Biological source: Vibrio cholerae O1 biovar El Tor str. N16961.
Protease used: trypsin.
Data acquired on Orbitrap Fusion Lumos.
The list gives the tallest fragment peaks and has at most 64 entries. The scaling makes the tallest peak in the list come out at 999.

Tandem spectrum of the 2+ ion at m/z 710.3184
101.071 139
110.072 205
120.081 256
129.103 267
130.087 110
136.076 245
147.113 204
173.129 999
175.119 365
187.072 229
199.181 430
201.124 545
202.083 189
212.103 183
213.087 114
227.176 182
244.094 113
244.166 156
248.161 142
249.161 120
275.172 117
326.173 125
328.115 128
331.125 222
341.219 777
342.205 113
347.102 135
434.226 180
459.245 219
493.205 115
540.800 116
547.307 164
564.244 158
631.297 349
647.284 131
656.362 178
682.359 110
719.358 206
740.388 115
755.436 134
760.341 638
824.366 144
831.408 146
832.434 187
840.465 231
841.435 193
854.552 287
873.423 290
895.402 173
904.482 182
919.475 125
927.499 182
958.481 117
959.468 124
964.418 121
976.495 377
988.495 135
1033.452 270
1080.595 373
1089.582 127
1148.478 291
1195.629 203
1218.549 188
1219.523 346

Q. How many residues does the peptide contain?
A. Its length is 12 residues.

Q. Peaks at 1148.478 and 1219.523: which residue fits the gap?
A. The residue mass of alanine (A) is 71.037, which matches the gap of 71.045.

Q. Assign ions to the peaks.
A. 175.119 -> y1 +R, 459.245 -> y3 +FH, 631.297 -> y5 +GD, 760.341 -> y6 +E, 873.423 -> y7 +I, 1033.452 -> y8 +C(cam), 1148.478 -> y9 +D, 1219.523 -> y10 +A, 201.124 -> b2 +SL, 173.129 -> a2, 244.166 -> a3, 347.102 -> int. ADC(cam), 110.072 -> immonium H, 120.081 -> immonium F

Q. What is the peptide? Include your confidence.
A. SLADC(cam)IEGDFHR (99%)

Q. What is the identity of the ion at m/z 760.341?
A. The peak at m/z 760.341 is y6: the last 6 residues (EGDFHR), charge 1+.

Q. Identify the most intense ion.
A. Ion: a2. m/z: 173.129. Corresponds to the first 2 residues (SL), charge 1+, minus CO.

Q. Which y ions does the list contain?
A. y1, y3, y5, y6, y7, y8, y9 and y10.